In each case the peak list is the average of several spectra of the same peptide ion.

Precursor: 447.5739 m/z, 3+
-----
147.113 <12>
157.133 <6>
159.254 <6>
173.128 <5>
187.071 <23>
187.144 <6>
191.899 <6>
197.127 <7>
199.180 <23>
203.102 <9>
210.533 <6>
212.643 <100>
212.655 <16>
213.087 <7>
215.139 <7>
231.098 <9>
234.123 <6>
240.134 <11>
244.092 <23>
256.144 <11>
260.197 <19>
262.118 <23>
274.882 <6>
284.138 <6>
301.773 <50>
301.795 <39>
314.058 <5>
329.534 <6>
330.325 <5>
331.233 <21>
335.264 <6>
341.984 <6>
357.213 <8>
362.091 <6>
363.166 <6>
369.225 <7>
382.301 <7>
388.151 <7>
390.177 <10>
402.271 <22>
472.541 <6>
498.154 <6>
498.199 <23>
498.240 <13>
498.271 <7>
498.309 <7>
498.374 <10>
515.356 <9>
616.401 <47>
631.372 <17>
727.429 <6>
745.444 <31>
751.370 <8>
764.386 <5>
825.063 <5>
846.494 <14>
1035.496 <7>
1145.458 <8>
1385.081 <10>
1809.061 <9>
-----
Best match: ITS(ph)LTTELAALK, more likely than not; alternatively IT(ph)SLTTELAALK, less likely; alternatively ITSLT(ph)TELAALK, less likely
Ions assigned, taking the likeliest candidate: 147.113 [y1]; 187.144 [a2]; 197.127 [b2-H2O]; 215.139 [b2]; 260.197 [y2]; 331.233 [y3]; 402.271 [y4]; 515.356 [y5]; 727.429 [y7-H2O]; 745.444 [y7]; 846.494 [y8]

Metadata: Derived from Escherichia coli. How were the ions fragmented? By HCD.